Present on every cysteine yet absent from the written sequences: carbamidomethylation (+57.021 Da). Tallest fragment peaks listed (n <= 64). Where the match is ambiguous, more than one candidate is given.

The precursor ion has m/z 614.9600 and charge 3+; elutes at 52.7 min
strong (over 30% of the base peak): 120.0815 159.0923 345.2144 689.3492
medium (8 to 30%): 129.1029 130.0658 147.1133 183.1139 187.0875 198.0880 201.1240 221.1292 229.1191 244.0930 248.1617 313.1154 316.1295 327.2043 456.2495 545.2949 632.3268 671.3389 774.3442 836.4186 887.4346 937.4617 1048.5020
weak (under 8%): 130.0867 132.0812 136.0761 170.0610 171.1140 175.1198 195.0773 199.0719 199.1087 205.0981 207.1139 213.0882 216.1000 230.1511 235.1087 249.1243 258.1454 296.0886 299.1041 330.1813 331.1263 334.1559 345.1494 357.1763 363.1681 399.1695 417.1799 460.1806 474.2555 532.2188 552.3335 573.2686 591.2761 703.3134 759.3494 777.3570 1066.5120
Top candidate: IDQSFWETFGSAEPTK
Chance of being right: 99%
PTMs: none
Elemental formula: C84H119N19O28
Monoisotopic mass: 1841.8472 Da
Error: +5.9 ppm
Intensity explained: 83%
Protein: ADP-ribosylation factor GTPase-activating protein 1 (ARFGAP1, Q8N6T3)
Species: Homo sapiens
Observed mass: 1841.858 Da
Residues whose order the peaks leave open: I1-D2, S4-F5
Interpreted peaks:
y7 689.3492
imm. F 120.0815
y3 345.2144
imm. W 159.0923
b2 229.1191
y6 632.3268
internal TF-CO 221.1292
y8 836.4186
y1 147.1133
internal DQS-H2O 313.1154
y4-H2O 456.2495
a2 201.1240
y7-H2O 671.3389
y5 545.2949
y1-H2O 129.1029
y9 937.4617
y2 248.1617
internal DQ 244.0930
y3-H2O 327.2043
y10-H2O 1048.5020
internal QS-H2O 198.0880
internal WE 316.1295
internal PT 199.1087
y4 474.2555
internal QS 216.1000
y1-NH3 130.0867
internal WET-H2O 399.1695
internal TF 249.1243
internal FW 334.1559
b5-H2O 573.2686
internal DQS 331.1263
internal SF-CO 207.1139
b3 357.1763
internal WET 417.1799
b5 591.2761
internal FG 205.0981
internal SF 235.1087
y2-H2O 230.1511
internal PT-CO 171.1140
b6 777.3570
b6-H2O 759.3494
y10 1066.5120
internal QSF 363.1681

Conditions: Source organism: Homo sapiens. Dissociation method: HCD.